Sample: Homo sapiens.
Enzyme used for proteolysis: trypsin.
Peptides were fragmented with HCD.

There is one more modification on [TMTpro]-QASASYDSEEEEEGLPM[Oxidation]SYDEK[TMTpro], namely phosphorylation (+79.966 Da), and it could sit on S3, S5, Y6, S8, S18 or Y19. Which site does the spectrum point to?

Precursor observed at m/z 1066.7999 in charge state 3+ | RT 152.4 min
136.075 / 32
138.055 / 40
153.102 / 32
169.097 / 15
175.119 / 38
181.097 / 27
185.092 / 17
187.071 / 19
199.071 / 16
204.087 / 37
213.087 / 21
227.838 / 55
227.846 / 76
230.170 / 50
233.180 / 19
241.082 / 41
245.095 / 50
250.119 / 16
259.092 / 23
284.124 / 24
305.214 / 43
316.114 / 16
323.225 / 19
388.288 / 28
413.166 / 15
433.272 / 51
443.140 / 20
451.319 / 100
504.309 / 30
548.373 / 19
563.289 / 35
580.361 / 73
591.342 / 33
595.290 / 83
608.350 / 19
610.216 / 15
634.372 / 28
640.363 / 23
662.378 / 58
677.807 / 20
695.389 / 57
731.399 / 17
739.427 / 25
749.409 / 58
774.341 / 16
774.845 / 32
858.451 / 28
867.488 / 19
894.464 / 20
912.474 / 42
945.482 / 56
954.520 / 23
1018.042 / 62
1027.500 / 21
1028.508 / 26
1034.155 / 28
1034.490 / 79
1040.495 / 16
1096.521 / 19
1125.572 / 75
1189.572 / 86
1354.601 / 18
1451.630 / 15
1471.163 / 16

b6 at 912.474 and b7 at 1027.500 can be explained by S8 but not by Y6. The fragment evidence, b5 at 749.409, b6 at 912.474 and b7 at 1027.500, agrees with S8 but not with S5. Checked against b4 at 662.378, b5 at 749.409 and b6 at 912.474: S8 fits, no fit for S3. S8 is the site: [TMTpro]-QASASYDS[Phospho]EEEEEGLPM[Oxidation]SYDEK[TMTpro].

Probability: 99%
Peak assignments: 451.319 [y1]; 580.361 [y2]; 695.389 [y3]; 858.451 [y4]; 945.482 [y5]; 1189.572 [y7]; 595.290 [y7(2+)]; 433.272 [b1]; 504.309 [b2]; 591.342 [b3]; 662.378 [b4]; 749.409 [b5]; 912.474 [b6]; 1027.500 [b7]; 1125.572 [y7-CH4SO]; 563.289 [y7-CH4SO(2+)]; 731.399 [b5-H2O]; 894.464 [b6-H2O]; 1096.521 [b8-H3PO4]; 1354.601 [b10-H3PO4]; 187.071 [int EG]; 241.082 [int EE-H2O]; 245.095 [int PM[Oxidation]]; 259.092 [int EE]; 316.114 [int EEG]; 610.216 [int PM[Oxidation]SYD]; 136.075 [immonium Y]; 305.214 [whole tag]; 1028.508 [b7 13C]